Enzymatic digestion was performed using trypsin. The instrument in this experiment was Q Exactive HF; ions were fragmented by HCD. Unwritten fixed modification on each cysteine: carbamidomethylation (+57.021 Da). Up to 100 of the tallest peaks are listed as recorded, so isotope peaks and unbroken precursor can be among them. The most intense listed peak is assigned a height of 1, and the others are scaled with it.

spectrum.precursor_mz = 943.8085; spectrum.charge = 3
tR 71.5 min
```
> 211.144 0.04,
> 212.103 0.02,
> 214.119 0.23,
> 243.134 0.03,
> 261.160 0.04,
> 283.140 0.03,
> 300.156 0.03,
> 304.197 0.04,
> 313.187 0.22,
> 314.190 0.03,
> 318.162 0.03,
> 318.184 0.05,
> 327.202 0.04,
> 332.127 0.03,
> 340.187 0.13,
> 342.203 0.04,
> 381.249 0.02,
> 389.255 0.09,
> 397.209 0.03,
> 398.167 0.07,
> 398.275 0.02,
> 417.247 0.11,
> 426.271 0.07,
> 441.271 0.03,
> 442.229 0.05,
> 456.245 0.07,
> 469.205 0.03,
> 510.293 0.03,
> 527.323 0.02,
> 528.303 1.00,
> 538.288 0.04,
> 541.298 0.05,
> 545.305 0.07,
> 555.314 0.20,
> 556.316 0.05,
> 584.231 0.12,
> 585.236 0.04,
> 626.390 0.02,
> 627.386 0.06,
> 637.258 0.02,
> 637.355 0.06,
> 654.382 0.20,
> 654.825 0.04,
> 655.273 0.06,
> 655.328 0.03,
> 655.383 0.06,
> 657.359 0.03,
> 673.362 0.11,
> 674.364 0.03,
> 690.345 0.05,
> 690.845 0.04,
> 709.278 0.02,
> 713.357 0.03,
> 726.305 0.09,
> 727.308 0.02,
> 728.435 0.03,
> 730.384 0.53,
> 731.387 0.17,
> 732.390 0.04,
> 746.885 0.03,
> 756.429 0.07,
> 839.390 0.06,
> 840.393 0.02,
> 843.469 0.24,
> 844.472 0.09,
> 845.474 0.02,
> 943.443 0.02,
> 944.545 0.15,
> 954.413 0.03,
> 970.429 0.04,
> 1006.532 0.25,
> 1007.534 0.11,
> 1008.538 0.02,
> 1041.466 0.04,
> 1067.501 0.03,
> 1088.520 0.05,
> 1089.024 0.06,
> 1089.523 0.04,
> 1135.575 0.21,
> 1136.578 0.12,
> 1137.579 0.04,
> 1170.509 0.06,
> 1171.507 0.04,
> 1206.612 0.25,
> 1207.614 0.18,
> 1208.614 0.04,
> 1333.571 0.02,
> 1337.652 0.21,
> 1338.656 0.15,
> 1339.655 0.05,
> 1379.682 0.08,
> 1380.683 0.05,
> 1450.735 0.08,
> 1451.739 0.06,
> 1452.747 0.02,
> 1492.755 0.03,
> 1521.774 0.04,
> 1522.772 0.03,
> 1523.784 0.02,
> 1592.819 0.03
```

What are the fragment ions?
417.247 y(3) +LER | 545.305 y(4) +Q | 673.362 y(5) +Q | 730.384 y(6) +G | 843.469 y(7) +I | 1006.532 y(8) +Y | 1135.575 y(9) +E | 1206.612 y(10) +A | 1337.652 y(11) +M | 1450.735 y(12) +L | 1521.774 y(13) +A | 1592.819 y(14) +A | 1088.520 y(20)^2+ | 214.119 b(2) +VN | 313.187 b(3) +V | 426.271 b(4) +I | 555.314 b(5) +E | 654.382 b(6) +V | 1379.682 b(14) | 1492.755 b(15) +L | 713.357 y(6)-17 | 538.288 b(5)-17 | 637.355 b(6)-17 | 398.275 a(4) | 626.390 a(6) | 212.103 int PN | 243.134 int IE | 283.140 int PNA | 327.202 int NVI | 332.127 int MAE | 342.203 int VIE | 398.167 int PNAD | 441.271 int VIEV | 456.245 int NVIE | 469.205 int PNADA | 584.231 int PNADAD | 314.190 b(3) 13C | 556.316 b(5) 13C | 585.236 int PNADAD 13C | 674.364 y(5) 13C | 731.387 y(6) 13C | 732.390 y(6) 13C2 | 844.472 y(7) 13C | 845.474 y(7) 13C2 | 1007.534 y(8) 13C | 1008.538 y(8) 13C2 | 1089.024 y(20)^2+ 13C | 1089.523 y(20)^2+ 13C2 | 1136.578 y(9) 13C | 1137.579 y(9) 13C2 | 1207.614 y(10) 13C | 1208.614 y(10) 13C2 | 1338.656 y(11) 13C | 1339.655 y(11) 13C2 | 1380.683 b(14) 13C | 1451.739 y(12) 13C | 1452.747 y(12) 13C2 | 1522.772 y(13) 13C | 1523.784 y(13) 13C2

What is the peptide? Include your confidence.
VNVIEVPNADADAALMAEYIGQQLER
Confidence: 0.99
Close rivals: -

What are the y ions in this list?
y3, y4, y5, y6, y7, y8, y9, y10, y11, y12, y13, y14 and y20.

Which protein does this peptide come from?
Small ribosomal subunit protein uS3 (rpsC, P73314), residues 103 to 128.

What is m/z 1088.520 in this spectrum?
m/z 1088.520 is identified as y(20)^2+, representing the last 20 residues (PNADADAALMAEYIGQQLER), charge 2+.

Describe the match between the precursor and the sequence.
Since the calculated m/z is 943.8078, the error works out to +0.8 ppm.